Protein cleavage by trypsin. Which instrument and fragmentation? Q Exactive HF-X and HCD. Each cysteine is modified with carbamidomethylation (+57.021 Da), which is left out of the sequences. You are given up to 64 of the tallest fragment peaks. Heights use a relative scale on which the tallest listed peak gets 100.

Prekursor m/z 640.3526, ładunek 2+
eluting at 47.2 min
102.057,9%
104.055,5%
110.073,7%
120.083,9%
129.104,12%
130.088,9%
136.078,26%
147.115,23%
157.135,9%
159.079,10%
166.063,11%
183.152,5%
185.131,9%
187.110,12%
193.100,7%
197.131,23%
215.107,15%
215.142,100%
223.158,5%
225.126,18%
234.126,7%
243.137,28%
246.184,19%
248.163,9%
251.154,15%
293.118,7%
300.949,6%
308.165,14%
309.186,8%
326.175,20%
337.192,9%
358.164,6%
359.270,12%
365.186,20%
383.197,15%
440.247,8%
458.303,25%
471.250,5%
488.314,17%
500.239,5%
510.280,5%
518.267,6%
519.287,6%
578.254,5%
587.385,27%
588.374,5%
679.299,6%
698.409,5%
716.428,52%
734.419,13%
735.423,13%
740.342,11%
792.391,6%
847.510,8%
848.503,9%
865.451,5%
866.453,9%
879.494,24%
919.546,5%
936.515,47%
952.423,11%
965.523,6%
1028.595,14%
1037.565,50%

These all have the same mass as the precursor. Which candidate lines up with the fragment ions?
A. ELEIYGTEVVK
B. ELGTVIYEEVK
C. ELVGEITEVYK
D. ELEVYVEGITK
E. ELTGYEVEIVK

E - ELTGYEVEIVK.

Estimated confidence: high, 99%
Labelled peaks: a1 = 102.057; y1-H2O = 129.104; y1-NH3 = 130.088; immonium Y = 136.078; y1 = 147.115; TG internal = 159.079; a2 = 215.142; b2-H2O = 225.126; b2 = 243.137; y2 = 246.184; YE internal = 293.118; b3-H2O = 326.175; EVE internal = 358.164; y3 = 359.270; b4-H2O = 383.197; y7++ = 440.247; EVEI internal = 471.250; y4 = 488.314; y9-H2O++ = 510.280; y9++ = 519.287; y5 = 587.385; y6 = 716.428; b7 = 792.391; y7 = 879.494; y8 = 936.515; y9 = 1037.565